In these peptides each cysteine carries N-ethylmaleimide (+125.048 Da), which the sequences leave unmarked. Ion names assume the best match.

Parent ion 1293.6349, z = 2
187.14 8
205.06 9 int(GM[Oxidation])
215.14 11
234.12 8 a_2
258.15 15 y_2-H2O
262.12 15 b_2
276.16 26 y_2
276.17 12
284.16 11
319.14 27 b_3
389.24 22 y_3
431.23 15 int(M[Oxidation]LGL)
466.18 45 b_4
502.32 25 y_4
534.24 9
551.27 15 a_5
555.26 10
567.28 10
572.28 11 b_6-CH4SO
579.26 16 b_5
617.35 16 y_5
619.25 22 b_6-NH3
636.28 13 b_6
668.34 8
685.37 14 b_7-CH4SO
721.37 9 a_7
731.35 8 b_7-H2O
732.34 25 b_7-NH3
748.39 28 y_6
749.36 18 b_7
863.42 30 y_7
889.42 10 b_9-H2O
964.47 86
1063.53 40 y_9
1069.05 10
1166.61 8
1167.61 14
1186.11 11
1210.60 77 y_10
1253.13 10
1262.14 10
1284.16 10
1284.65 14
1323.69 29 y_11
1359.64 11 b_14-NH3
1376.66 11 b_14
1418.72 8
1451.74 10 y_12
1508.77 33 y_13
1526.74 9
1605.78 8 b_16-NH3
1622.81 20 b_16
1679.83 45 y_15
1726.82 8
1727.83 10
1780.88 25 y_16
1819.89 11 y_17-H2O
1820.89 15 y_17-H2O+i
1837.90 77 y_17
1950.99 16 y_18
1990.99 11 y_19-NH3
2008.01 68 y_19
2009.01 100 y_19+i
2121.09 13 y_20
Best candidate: NFGM[Oxidation]LGLGTGNGQIFVTDMDLIEK
Confidence: 99%
Theoretical neutral mass: 2585.2506 Da
Matched intensity: 79%
Backbone bonds with an ion: 20 of 23
Protein: E1 ubiquitin-activating enzyme (Uba1, Q8T0L3)
Residues: 622-645
Order not fixed by the main ion series: N1-F2, G10-N11, E23-K24

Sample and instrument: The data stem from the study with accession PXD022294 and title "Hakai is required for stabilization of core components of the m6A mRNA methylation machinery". This sample is of Drosophila melanogaster origin. Recorded for this sample: strain: S2R+; material: cells; genotype: control knockdown (lacZ dsRNA). Enzymatic digestion was performed using trypsin. Recorded with HCD fragmentation (instrument: Q Exactive Plus).